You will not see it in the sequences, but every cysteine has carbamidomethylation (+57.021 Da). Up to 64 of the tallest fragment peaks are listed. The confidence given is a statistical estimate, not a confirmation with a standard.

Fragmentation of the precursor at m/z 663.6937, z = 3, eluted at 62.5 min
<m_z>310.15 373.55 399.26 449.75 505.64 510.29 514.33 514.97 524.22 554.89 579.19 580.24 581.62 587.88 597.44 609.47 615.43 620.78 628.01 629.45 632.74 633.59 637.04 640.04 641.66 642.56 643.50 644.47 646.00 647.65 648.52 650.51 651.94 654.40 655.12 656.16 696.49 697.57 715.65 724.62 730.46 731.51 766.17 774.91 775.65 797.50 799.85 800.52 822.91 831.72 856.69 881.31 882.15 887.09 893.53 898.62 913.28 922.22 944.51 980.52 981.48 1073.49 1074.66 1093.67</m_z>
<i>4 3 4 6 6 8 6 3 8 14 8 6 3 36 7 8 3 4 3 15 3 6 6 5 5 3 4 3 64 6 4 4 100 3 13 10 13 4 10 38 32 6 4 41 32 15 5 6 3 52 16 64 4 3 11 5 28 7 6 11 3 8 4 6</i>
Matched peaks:
510.29,y4
609.47,y5 +V
696.49,y6 +S
797.50,y7 +T
898.62,y8 +T
724.62,y13^2
774.91,y14^2 +T
831.72,y15^2 +L
554.89,y15^3
881.31,y16^2 +V
715.65,y13-18^2
310.15,b3-18
856.69,b16-18^2
913.28,b17-18^2
587.88,y16^3 or b11-18^2
697.57,y6 iso1
Assignment: EVVLTHPADETTSVHILK
Probability correct: 99%
Modifications: none; Chemical formula: C88H145N23O29; Calculated monoisotopic mass: 1988.0579 Da; Intensity explained: 43%; Backbone bonds with an ion: 9 of 17; Species: Saccharomyces cerevisiae; Precursor neutral mass: 1988.059 Da; Residues the ladder does not order: E1-V2, H6-E10, H15-K18

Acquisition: Source organism: Saccharomyces cerevisiae. Digestion protease: trypsin. Note that the instrument was LTQ Orbitrap. Fragments were measured at unit resolution, so match them within 0.5 m/z.